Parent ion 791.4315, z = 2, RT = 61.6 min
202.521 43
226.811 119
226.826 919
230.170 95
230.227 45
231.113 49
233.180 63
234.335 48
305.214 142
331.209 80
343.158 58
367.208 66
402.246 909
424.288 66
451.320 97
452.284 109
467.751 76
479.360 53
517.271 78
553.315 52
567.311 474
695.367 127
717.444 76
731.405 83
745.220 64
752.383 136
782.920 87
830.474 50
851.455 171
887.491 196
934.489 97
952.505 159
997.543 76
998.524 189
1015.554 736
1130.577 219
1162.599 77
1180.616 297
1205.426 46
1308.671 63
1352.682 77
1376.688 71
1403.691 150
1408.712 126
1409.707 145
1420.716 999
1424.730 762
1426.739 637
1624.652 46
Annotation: y(3) +QVR 402.246, y(4) +D 517.271, y(6) +TI 731.405, y(7) +V 830.474, y(8) +G 887.491, y(9) +Q 1015.554, y(10) +D 1130.577, b(1) +[TMTpro]-F 452.284, b(2) +D 567.311, b(3) +Q 695.367, b(4) +G 752.383, b(5) +V 851.455, b(6) +T 952.505, b(8) +ID 1180.616, b(9) +Q 1308.671, y(9)-H2O 997.543, y(9)-NH3 998.524, b(6)-H2O 934.489, b(8)-H2O 1162.599, a(1) 424.288, precursor-NH3^2 782.920, cleaved tag 305.214
Best hit: [TMTpro]-FDQGVTIDQVR - 0.99
PTMs: a TMTpro tag on the N-terminus
Molecular formula: C63[13C]7H113N17[15N]2O22
Theoretical neutral mass: 1580.8483 Da
Precursor mass error: +0.1 ppm
Intensity explained: 47%
Cleavages seen: 9 of 10
Organism: Bdellovibrio bacteriovorus
Measured neutral mass: 1580.848 Da
Residues the ladder does not order: V10-R11

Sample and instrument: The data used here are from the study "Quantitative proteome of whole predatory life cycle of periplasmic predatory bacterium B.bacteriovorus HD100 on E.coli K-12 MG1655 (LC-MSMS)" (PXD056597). Taxon: Bdellovibrio bacteriovorus HD100. Recorded for this sample: strain: HD100 and K-12 MG1655; material: cell pellet; genotype: wild type; medium: Ca/HEPES buffer. Proteins were subjected to digestion with trypsin. For these measurements the instrument was Orbitrap Fusion Lumos.